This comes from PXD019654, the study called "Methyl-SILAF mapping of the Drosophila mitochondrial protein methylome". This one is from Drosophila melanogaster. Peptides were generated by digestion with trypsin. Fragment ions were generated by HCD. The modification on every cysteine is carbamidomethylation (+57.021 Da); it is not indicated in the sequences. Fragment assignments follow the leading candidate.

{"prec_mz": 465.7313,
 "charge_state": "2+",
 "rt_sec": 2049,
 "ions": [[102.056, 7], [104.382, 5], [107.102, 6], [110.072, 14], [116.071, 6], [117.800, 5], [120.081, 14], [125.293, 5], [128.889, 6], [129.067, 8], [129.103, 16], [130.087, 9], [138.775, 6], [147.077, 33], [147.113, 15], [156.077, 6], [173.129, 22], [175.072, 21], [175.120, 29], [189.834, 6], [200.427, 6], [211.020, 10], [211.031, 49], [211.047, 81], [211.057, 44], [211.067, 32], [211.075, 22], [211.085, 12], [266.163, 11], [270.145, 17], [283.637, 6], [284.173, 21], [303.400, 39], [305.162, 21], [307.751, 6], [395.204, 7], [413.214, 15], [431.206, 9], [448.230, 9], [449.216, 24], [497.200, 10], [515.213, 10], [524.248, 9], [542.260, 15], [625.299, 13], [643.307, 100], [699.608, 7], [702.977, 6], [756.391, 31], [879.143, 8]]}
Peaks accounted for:
| m/z | ion |
|---|---|
| 147.113 | y1+ |
| 284.173 | y2+ |
| 413.214 | y3+ |
| 542.260 | y4+ |
| 643.307 | y5+ |
| 756.391 | y6+ |
| 175.072 | b2+ |
| 129.103 | y1-H2O+ |
| 130.087 | y1-NH3+ |
| 266.163 | y2-H2O+ |
| 395.204 | y3-H2O+ |
| 524.248 | y4-H2O+ |
| 625.299 | y5-H2O+ |
| 270.145 | b3-H2O+ |
| 147.077 | a2+ |
| 497.200 | int. TEEH |
| 102.056 | immonium E |
| 110.072 | immonium H |
Assignment: SSITEEHK, probability 99%
Mods: none
Theoretical neutral mass: 929.4454 Da
Precursor error: +2.8 ppm
Explained intensity: 41%
Cleavages seen: 6 of 7
Precursor neutral mass: 929.448 Da
Residues whose order the peaks leave open: none